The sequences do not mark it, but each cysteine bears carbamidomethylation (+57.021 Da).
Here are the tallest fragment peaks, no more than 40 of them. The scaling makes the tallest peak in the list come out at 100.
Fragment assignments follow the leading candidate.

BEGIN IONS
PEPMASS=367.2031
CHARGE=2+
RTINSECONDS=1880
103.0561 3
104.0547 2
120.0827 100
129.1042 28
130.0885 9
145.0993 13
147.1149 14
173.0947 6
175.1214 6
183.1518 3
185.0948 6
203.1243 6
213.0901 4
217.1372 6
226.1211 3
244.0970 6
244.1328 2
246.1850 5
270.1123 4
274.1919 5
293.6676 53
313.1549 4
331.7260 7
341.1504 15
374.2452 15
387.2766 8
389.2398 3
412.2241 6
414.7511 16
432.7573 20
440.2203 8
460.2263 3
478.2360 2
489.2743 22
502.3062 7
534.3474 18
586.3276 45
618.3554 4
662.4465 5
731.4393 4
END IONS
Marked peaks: 147.1149 [y1], 246.1850 [y2], 374.2452 [y4], 489.2743 [y5], 586.3276 [y6], 293.6676 [y6 2+], 129.1042 [y1-H2O], 130.0885 [y1-NH3], 217.1372 [a2], 185.0948 [internal PD-CO], 213.0901 [internal PD], 244.0970 [internal DGA], 270.1123 [internal PDG], 341.1504 [internal PDGA], 440.2203 [internal PDGAV], 120.0827 [imm(F)]
Top hit: FPDGAVK (0.99)
Mods: none
Precursor error: +15.0 ppm
Bonds covered: 5 of 6
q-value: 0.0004
Observed mass: 732.392 Da
Stretches of unproven order: G4-A5

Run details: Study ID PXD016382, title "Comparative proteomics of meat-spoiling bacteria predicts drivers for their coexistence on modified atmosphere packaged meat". Sample conditions: material: bacterial cells; medium: meat simulation medium; time: exponential growth phase. Digestion was done with trypsin. Instrument and fragmentation method: Q Exactive HF-X, HCD.